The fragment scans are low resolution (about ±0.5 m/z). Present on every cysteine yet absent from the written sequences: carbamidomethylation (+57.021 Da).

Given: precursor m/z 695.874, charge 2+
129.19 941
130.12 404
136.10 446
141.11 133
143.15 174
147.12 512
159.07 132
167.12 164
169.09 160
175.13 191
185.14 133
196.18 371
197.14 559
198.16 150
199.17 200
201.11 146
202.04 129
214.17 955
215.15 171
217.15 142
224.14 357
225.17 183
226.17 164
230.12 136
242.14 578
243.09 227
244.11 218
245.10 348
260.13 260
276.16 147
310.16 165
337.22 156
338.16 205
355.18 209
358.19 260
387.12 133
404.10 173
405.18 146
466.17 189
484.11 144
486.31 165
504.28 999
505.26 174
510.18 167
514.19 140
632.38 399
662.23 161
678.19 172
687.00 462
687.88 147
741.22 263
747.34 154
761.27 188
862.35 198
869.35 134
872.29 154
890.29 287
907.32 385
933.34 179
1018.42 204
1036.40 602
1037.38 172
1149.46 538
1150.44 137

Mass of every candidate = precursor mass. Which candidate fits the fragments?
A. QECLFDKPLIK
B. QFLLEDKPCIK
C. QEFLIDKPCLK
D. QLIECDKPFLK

Which one? D, QLIECDKPFLK. Matches among the b and y ions: 5 for A, 4 for B, 4 for C and 11 for D.

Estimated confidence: secure, 99%
Peaks accounted for:
- 147.12: y1
- 260.13: y2
- 504.28: y4
- 632.38: y5
- 747.34: y6
- 907.32: y7
- 1036.40: y8
- 1149.46: y9
- 242.14: b2
- 355.18: b3
- 484.11: b4
- 486.31: y4-H2O
- 1018.42: y8-H2O
- 224.14: b2-H2O
- 337.22: b3-H2O
- 338.16: b3-NH3
- 466.17: b4-H2O
- 741.22: b6-H2O
- 869.35: b7-H2O
- 214.17: a2
- 687.00: parent-H2O++
- 505.26: y4 M+1
- 1037.38: y8 M+1
- 1150.44: y9 M+1